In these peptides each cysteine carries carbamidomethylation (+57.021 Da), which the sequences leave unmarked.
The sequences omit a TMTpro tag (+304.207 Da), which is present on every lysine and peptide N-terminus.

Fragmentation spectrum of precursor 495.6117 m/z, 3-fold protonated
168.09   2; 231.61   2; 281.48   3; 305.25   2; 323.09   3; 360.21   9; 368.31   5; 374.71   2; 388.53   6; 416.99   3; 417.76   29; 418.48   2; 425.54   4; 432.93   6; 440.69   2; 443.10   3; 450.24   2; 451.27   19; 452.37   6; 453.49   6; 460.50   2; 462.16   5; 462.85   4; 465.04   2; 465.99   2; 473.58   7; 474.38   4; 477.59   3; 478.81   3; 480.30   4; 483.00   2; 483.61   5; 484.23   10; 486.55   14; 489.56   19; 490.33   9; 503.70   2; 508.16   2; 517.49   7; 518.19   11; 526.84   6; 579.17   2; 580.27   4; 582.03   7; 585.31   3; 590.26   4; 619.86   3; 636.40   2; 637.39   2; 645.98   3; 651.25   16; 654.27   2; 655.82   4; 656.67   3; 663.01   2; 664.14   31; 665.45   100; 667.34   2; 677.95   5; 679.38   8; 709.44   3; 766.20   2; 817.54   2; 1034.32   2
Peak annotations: y1 +K at 451.27, y2 +E at 580.27, y3 +A at 651.25, b2 +RE at 590.26, b3^2+ +E at 360.21, b4^2+ +D at 417.76, b6 +AE at 1034.32, b6^2+ at 518.19, precursor-H2O^3+ at 489.56, y1 isotope at 452.37
Top hit: REEDAEK (confidence 0.99)
Elemental formula: C50[13C]14H107N13[15N]4O22 | Calculated mass: 1483.8128 Da | Error: +0.3 ppm | Matched intensity: 26% | Source protein: Splicing factor U2AF 35 kDa subunit (U2AF1, Q01081) | Taxon: Homo sapiens | Observed mass: 1483.813 Da

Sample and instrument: The sample was taken from Homo sapiens. Digestion enzyme: trypsin. Note that the data were acquired on Orbitrap Fusion Lumos with CID fragmentation. MS2 resolution: low (0.5 m/z tolerance).